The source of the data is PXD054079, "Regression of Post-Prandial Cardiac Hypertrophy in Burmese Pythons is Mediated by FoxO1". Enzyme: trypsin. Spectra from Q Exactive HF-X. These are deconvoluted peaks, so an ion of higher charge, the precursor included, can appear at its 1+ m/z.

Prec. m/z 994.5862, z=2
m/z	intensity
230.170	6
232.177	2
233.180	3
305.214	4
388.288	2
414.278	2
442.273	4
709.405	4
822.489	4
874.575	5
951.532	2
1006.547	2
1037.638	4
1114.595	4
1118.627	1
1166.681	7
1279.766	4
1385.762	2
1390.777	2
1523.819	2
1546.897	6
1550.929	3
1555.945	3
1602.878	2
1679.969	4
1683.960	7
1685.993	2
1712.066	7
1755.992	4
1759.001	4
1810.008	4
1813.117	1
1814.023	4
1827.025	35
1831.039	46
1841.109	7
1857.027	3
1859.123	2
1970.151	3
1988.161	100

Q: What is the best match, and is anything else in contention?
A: (tmtpro)-HK(tmtpro)YELK(tmtpro)EE [99%]

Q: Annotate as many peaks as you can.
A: 1988.161 -> p+, 1841.109 -> b7+, 1166.681 -> b4+, 1712.066 -> b6+, 1546.897 -> y7+, 874.575 -> b2+, 1114.595 -> y6+, 1279.766 -> b5+, 305.214 -> intact tag, 442.273 -> b1+, 822.489 -> y4+, 709.405 -> y3+, 1037.638 -> b3+, 951.532 -> y5+, 414.278 -> a1+, 1813.117 -> a7+

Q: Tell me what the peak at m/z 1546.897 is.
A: Ion y7+ is the peak at m/z 1546.897: the last 7 residues (KYELKEE), charge 1+.